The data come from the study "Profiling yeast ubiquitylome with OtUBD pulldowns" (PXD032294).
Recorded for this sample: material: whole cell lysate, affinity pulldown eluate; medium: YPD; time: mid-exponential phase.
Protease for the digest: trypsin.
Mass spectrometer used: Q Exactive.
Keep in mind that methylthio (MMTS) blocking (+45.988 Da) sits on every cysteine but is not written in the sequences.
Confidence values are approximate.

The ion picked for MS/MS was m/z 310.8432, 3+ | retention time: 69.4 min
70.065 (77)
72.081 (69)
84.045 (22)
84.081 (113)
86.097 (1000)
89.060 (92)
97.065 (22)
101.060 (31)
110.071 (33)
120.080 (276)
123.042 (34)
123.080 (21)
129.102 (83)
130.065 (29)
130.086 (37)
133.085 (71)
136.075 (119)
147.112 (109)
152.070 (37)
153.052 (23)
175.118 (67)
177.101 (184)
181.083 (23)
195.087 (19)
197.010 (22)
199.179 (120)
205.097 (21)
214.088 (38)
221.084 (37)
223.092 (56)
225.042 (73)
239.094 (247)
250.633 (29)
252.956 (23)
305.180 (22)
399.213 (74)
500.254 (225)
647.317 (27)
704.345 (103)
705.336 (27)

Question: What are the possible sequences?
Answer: LLGFTSHR
Estimated probability: 99%

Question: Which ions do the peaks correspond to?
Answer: 175.118 [y1], 399.213 [y3], 500.254 [y4], 250.633 [y4^2], 647.317 [y5], 704.345 [y6], 199.179 [a2], 177.101 [int GF-28], 205.097 [int GF], 86.097 [imm(L/I)], 110.071 [imm(H)], 120.080 [imm(F)]

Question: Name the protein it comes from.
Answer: RNA cytidine acetyltransferase (KRE33, P53914), residues 63 to 70.

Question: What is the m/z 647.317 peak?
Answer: Ion: y5. m/z: 647.317. Corresponds to the last 5 residues (FTSHR), charge 1+.